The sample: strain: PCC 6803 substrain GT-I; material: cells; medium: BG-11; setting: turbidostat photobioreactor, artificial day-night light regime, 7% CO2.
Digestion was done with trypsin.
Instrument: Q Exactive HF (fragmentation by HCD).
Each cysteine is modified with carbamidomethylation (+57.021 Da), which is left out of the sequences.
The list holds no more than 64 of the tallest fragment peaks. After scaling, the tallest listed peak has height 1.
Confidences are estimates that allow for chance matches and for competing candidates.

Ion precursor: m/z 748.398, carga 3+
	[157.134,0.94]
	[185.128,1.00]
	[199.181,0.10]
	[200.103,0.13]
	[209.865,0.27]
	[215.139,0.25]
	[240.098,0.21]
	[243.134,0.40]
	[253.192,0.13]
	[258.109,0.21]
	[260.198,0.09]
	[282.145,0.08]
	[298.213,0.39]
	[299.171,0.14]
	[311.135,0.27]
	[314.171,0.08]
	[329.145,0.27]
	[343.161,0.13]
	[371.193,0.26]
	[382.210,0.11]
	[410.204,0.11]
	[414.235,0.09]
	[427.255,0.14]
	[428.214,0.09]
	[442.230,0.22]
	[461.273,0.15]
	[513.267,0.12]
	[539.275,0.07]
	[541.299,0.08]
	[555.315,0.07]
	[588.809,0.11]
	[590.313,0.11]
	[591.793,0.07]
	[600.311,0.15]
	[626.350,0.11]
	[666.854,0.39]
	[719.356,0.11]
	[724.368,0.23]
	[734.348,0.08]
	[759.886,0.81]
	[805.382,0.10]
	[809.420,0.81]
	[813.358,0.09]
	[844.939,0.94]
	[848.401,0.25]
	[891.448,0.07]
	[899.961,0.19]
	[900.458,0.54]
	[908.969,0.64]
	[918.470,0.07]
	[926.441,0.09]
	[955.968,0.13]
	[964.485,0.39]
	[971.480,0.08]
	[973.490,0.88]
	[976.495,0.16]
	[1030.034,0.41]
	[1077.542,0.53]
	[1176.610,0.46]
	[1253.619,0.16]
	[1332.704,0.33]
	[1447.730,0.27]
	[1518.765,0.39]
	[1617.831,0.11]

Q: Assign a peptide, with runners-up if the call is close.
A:
1. ALIEQAVADGVVTKEEESNIK 99%

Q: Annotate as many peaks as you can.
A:
ion	m/z
y2	260.198
y4	461.273
y5	590.313
y6	719.356
y7	848.401
y8	976.495
y9	1077.542
y9++	539.275
y10	1176.610
y10++	588.809
y12	1332.704
y12++	666.854
y13	1447.730
y13++	724.368
y14	1518.765
y14++	759.886
y15	1617.831
y15++	809.420
y16++	844.939
y17++	908.969
y18++	973.490
y19++	1030.034
b2	185.128
b3	298.213
b4	427.255
b5	555.315
b6	626.350
y17-H2O++	899.961
y17-NH3++	900.458
y18-H2O++	964.485
a2	157.134
int. QA	200.103
int. IE-CO	215.139
int. EQ-H2O	240.098
int. IE	243.134
int. EQ	258.109
int. QAV	299.171
int. EQA-H2O	311.135
int. EQA	329.145
int. VADG	343.161
int. IEQ	371.193
int. EQAV	428.214
int. IEQA	442.230

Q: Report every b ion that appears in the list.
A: b2, b3, b4, b5 and b6.

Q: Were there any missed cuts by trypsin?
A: Yes, 1: after K14.

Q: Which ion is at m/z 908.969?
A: The signal at m/z 908.969 corresponds to y17++, namely the last 17 residues (QAVADGVVTKEEESNIK), charge 2+.